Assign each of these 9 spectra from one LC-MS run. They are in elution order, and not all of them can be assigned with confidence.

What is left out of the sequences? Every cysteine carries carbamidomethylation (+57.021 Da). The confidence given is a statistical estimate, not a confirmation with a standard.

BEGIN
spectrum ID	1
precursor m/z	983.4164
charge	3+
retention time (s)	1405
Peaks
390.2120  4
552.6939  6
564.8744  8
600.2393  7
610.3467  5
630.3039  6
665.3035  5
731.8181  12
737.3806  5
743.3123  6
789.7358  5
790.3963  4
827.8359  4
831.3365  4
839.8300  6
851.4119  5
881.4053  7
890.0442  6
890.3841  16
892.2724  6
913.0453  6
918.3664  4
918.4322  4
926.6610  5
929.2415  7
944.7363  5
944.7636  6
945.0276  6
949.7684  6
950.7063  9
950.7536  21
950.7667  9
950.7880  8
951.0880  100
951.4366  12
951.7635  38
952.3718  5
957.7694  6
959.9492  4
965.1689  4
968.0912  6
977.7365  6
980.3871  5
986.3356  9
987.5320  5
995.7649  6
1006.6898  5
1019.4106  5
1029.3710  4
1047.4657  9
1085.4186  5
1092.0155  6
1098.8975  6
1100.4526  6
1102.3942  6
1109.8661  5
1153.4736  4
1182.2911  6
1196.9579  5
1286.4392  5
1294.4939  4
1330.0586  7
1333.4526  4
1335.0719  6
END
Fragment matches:
* 390.2120 = y3 +SQR
* 952.3718 = b8
* 950.7536 = parent-H3PO4+++
* 977.7365 = parent-NH3+++
Top hit: LS(+79.97)PERSSDS(+79.97)ESNENEPHLPHGVSQR (prob. 20%); LS(+79.97)PERSSDSES(+79.97)NENEPHLPHGVSQR (prob. 15%); none of these (prob. 65%)
Too few site-determining ions to place the modification firmly.
Measured neutral mass: 2947.227 Da

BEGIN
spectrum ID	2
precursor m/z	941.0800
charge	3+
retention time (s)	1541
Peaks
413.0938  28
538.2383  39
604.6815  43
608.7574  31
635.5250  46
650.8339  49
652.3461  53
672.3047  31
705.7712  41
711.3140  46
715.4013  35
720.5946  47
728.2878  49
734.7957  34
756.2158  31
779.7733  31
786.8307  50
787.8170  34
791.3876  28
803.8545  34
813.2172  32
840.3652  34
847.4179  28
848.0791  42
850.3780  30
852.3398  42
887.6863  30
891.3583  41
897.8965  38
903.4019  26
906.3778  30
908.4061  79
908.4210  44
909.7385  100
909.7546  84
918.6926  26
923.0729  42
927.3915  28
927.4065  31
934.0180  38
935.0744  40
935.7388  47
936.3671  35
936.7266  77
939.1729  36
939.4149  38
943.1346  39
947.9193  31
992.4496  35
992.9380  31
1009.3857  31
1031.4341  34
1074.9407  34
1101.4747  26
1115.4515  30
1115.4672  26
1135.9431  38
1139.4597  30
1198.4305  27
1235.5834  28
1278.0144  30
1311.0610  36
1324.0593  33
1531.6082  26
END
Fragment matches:
* 538.2383 = y4
* 840.3652 = y8
* 927.3915 = y9 +S
* 1115.4672 = y11 +ST
* 608.7574 = y12++ +T
* 1031.4341 = y19++
* 1074.9407 = y20++ +S
* 847.4179 = b9
* 947.9193 = b18++
* 1324.0593 = b26++
* 939.4149 = b18-NH3++
* 908.4210 = parent-H3PO4+++
* 935.0744 = parent-H2O+++
Top hit: KVTGTEGSSSTLVDY(+79.97)TSTSSTGGS(+79.97)PVR (prob. 25%); KVTGTEGSSSTLVDYT(+79.97)STSSTGGS(+79.97)PVR (prob. 15%); KVTGTEGSSS(+79.97)TLVDYTSTSSTGGS(+79.97)PVR (prob. 10%); KVTGTEGSSST(+79.97)LVDYTSTSSTGGS(+79.97)PVR (prob. 5%); none of these (prob. 45%)
Too few site-determining ions to place the modification firmly.
Measured neutral mass: 2820.218 Da

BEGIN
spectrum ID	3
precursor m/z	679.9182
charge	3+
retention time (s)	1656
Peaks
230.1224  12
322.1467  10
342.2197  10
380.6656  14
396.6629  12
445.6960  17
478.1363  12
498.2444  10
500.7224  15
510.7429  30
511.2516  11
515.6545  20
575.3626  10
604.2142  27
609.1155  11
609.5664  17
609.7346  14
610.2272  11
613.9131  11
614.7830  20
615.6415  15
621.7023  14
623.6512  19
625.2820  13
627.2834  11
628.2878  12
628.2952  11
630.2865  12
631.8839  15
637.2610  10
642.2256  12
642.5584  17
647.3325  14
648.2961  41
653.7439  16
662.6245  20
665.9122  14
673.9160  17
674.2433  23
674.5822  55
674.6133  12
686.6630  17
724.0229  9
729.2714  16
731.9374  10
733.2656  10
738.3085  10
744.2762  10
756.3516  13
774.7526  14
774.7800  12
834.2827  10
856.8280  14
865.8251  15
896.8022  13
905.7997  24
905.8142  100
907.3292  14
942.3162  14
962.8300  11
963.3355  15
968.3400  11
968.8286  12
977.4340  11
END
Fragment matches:
* 498.2444 = y4
* 627.2834 = y5 +E
* 609.7346 = y9++
* 774.7526 = y11++ +Y(+79.97)S
* 905.8142 = y13++ +FD
* 604.2142 = y13+++
* 962.8300 = y14++ +N
* 642.2256 = y14+++
* 733.2656 = b5
* 738.3085 = y6-NH3
* 896.8022 = y13-H2O++
* 673.9160 = parent-H2O+++
* 674.2433 = parent-NH3+++
* 642.5584 = y14+++ M+1
* 674.5822 = parent-NH3+++ M+1
* 963.3355 = y14++ M+1
Top hit: LNFDY(+79.97)SY(+79.97)GYQEHGER (prob. 60%); LNFDY(+79.97)SYGY(+79.97)QEHGER (prob. 25%); LNFDYS(+79.97)Y(+79.97)GYQEHGER (prob. 5%); LNFDYS(+79.97)YGY(+79.97)QEHGER (prob. 5%)
Too few site-determining ions to place the modification firmly.
Protein match: La-related protein 1B (LARP1B, Q659C4); Position in protein: 168-182; Measured neutral mass: 2036.733 Da

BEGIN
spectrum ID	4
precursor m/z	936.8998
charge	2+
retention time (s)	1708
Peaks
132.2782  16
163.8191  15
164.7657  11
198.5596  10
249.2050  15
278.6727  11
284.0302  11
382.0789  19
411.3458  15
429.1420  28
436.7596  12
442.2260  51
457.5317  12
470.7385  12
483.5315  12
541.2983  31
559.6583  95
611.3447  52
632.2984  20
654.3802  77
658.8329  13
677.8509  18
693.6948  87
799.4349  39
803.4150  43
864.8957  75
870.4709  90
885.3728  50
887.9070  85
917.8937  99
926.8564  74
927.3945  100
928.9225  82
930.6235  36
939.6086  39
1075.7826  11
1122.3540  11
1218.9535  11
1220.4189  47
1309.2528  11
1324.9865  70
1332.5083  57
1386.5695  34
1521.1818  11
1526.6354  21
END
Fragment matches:
* 1332.5083 = y12
* 442.2260 = b4
* 541.2983 = b5 +V
* 654.3802 = b6 +L
* 1526.6354 = y14-H2O
* 887.9070 = parent-H3PO4++
Top hit: AEQLVLS(+79.97)GADSDEDTSR (prob. 20%); AEQLVLSGADS(+79.97)DEDTSR (prob. 20%); AEQLVLSGADSDEDTS(+79.97)R (prob. 15%); AEQLVLSGADSDEDT(+79.97)SR (prob. 5%); none of these (prob. 40%)
Too few site-determining ions to place the modification firmly.
Measured neutral mass: 1871.785 Da

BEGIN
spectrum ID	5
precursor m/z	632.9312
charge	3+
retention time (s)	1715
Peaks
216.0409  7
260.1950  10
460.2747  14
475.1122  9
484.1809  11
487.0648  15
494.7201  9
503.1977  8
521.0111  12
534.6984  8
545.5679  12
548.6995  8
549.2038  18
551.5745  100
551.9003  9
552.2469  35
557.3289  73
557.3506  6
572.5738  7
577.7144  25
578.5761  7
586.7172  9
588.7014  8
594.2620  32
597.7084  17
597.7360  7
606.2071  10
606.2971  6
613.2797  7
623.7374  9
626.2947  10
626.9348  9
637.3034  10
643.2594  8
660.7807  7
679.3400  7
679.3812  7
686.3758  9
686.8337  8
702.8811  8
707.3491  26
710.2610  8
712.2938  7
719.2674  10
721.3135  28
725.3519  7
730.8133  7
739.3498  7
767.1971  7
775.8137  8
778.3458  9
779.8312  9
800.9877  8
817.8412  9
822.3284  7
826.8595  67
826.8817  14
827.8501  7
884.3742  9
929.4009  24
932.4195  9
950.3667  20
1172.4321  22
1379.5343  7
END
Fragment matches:
* 260.1950 = y2 +LK
* 460.2747 = y4 +AE
* 557.3289 = y5 +P
* 686.3758 = y6 +E
* 929.4009 = y7 +Y(+79.97)
* 1172.4321 = y8 +Y(+79.97)
* 586.7172 = y8++
* 643.2594 = y9++ +L
* 721.3135 = y10++ +R
* 778.3458 = y11++ +N
* 826.8595 = y12++ +P
* 551.5745 = y12+++
* 884.3742 = y13++ +D
* 725.3519 = b6
* 606.2071 = b8++ +Y(+79.97)Y(+79.97)
* 719.2674 = b10++ +EP
* 577.7144 = y8-H2O++
* 712.2938 = y10-H2O++
* 817.8412 = y12-H2O++
* 594.2620 = b5-H2O
* 707.3491 = b6-H2O
* 950.3667 = b7-H2O
* 597.7084 = b8-NH3++
* 710.2610 = b10-H2O++
* 626.9348 = parent-H2O+++
* 487.0648 = internal Y(+79.97)Y(+79.97)
* 216.0409 = immonium Y(ph)
Top hit: EDPNRLY(+79.97)Y(+79.97)EPAELK (prob. 99%)
Modifications: phosphorylation on Y7 and phosphorylation on Y8; Chemical formula: C78H119N19O32P2; Monoisotopic mass: 1895.7744 Da; Precursor mass error: -1.4 ppm; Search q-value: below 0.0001; Protein match: Phosphorylase b kinase regulatory subunit alpha, skeletal muscle isoform (PHKA1, P46020); Position in protein: 306-319; Measured neutral mass: 1895.772 Da; Order not fixed by the main ion series: A11-E12, L13-K14

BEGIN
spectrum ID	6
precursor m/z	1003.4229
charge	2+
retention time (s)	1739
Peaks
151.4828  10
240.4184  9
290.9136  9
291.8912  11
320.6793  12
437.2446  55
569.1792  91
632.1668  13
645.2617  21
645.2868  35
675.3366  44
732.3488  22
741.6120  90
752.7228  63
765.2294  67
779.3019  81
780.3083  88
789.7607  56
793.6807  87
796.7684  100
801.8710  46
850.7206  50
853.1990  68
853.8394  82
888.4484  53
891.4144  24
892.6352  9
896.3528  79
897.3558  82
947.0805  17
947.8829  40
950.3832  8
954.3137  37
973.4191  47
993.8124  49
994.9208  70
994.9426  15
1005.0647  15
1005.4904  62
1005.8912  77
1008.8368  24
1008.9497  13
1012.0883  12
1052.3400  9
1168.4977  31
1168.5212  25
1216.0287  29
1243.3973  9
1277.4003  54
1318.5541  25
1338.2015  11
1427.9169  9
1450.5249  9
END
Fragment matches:
* 779.3019 = y13++
* 896.3528 = y15++ +SF
* 675.3366 = b6
* 891.4144 = b8 +SE
* 994.9208 = parent-NH3++
Top hit: ITSFPESEGY(+79.97)SYETSTK (prob. 35%); ITSFPESEGYSYETS(+79.97)TK (prob. 25%); ITSFPESEGYSY(+79.97)ETSTK (prob. 15%); ITSFPESEGYSYETST(+79.97)K (prob. 10%); none of these (prob. 15%)
Too few site-determining ions to place the modification firmly.
Protein match: Microtubule-associated protein 1B (MAP1B, P46821); Position in protein: 2014-2030; Measured neutral mass: 2004.831 Da

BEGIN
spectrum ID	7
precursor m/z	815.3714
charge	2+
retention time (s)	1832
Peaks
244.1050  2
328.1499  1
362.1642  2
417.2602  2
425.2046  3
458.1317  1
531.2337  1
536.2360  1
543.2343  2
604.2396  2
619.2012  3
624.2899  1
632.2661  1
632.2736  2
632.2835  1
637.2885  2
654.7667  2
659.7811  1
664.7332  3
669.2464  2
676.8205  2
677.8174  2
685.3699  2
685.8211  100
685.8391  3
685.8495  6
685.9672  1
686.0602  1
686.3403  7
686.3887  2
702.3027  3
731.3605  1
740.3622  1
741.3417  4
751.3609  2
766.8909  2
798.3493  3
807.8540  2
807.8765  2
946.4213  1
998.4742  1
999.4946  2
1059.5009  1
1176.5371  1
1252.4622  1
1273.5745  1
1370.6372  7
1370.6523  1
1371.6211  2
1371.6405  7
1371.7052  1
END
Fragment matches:
* 531.2337 = y3 +Y(+79.97)LR
* 632.2835 = y4 +T
* 731.3605 = y5 +V
* 946.4213 = y7 +SQ
* 1176.5371 = y9 +TE
* 1273.5745 = y10 +P
* 637.2885 = y10++
* 1370.6372 = y11 +P
* 685.8211 = y11++
* 998.4742 = b9
* 676.8205 = y11-H2O++
* 741.3417 = y12-NH3++
* 328.1499 = internal PTE
* 425.2046 = internal PPTE
* 1371.6405 = y11 M+1
Top hit: MQPPTESQVTY(+79.97)LR (prob. 99%)
Modifications: phosphorylation on Y11; Chemical formula: C67H109N18O25PS; Monoisotopic mass: 1628.7270 Da; Precursor mass error: +0.8 ppm; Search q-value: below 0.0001; Protein match: Probable ATP-dependent RNA helicase DHX37 (DHX37, Q8IY37); Position in protein: 914-926; Measured neutral mass: 1628.728 Da; Order not fixed by the main ion series: M1-Q2, T5-E6, S7-Q8, Y11-R13

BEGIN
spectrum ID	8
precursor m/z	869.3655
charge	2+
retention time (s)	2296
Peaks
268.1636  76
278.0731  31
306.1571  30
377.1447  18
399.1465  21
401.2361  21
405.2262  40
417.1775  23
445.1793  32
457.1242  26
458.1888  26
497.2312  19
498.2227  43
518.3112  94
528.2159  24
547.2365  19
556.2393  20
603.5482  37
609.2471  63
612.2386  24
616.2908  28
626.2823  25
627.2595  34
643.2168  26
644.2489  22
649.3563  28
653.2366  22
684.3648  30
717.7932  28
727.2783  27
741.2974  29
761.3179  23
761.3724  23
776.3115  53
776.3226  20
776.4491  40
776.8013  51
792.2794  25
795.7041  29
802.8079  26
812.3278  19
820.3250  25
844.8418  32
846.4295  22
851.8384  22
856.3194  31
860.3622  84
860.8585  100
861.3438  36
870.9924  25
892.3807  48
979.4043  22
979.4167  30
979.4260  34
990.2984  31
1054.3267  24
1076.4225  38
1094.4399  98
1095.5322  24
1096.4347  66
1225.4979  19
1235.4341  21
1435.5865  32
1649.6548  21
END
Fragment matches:
* 306.1571 = y2 +MR
* 405.2262 = y3 +V
* 518.3112 = y4 +L
* 649.3563 = y5 +M
* 892.3807 = y6 +Y(+79.97)
* 979.4167 = y7 +S
* 1094.4399 = y8 +D
* 612.2386 = y9++ +E
* 776.3115 = y12++ +VDN
* 1076.4225 = y8-H2O
* 268.1636 = b3-H2O
* 497.2312 = b5-H2O
* 498.2227 = b5-NH3
* 626.2823 = b6-H2O
* 627.2595 = b6-NH3
* 741.2974 = b7-H2O
* 860.3622 = parent-H2O++
* 860.8585 = parent-NH3++
* 458.1888 = internal VDNE
Top hit: VSVDNEDSY(+79.97)MLVMR (prob. 98%)
Modifications: phosphorylation on Y9; Chemical formula: C69H113N18O28PS2; Monoisotopic mass: 1736.7151 Da; Precursor mass error: +0.8 ppm; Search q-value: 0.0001; Protein match: Phosphatidylinositol 5-phosphate 4-kinase type-2 gamma (PIP4K2C, Q8TBX8); Position in protein: 191-204; Measured neutral mass: 1736.716 Da; Order not fixed by the main ion series: V1-S2, V3-N5, M13-R14

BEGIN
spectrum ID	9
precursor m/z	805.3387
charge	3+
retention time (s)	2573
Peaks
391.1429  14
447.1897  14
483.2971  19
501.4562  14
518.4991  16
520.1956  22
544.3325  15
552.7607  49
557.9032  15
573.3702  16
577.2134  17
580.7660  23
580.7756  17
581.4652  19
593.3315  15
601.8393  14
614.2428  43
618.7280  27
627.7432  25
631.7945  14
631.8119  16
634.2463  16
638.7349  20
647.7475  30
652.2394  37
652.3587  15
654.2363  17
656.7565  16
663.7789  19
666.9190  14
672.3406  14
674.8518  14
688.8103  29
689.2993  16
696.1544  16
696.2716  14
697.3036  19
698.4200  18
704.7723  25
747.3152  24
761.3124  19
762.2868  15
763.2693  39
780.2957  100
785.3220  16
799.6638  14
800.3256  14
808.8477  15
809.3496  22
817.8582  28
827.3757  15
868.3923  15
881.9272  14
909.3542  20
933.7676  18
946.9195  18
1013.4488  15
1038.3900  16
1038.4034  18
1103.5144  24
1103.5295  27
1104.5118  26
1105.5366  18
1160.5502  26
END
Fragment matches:
* 652.2394 = y4
* 780.2957 = y5 +Q
* 447.1897 = y6++ +L
* 1103.5144 = y8 +PL
* 1160.5502 = y9 +G
* 580.7756 = y9++
* 688.8103 = y11++ +DT
* 762.2868 = b7
* 909.3542 = b8 +F
* 1038.3900 = b9 +E
* 577.2134 = b10++ +D
* 627.7432 = b11++ +T
* 704.7723 = b13++ +GP
* 761.3124 = b14++ +L
* 817.8582 = b15++ +L
* 763.2693 = y5-NH3
* 868.3923 = y14-H2O++
* 618.7280 = b11-H2O++
* 647.7475 = b12-NH3++
* 696.2716 = b13-NH3++
* 808.8477 = b15-H2O++
* 809.3496 = b15-NH3++
* 946.9195 = b17-NH3++
* 799.6638 = parent-NH3+++
* 1104.5118 = y8 M+1
Top hit: GRDDCGTFEDTGPLLQFDY(+79.97)K (prob. 99%)
Modifications: phosphorylation on Y19; Chemical formula: C101H149N26O39PS; Monoisotopic mass: 2412.9934 Da; Precursor mass error: +0.4 ppm; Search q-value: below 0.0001; Protein match: Ribosomal RNA processing protein 1 homolog B (RRP1B, Q14684); Position in protein: 282-301; Measured neutral mass: 2412.994 Da; Order not fixed by the main ion series: G1-T7, F17-K20

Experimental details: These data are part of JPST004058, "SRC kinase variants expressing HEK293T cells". Derived from Homo sapiens. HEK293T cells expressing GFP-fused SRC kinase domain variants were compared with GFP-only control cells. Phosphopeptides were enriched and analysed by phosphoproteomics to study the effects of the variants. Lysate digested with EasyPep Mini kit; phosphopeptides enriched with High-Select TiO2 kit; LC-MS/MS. The sample: strain: HEK293T; material: cell lysate; extract: TiO2 phosphopeptide enrichment. Proteins were cut into peptides with trypsin.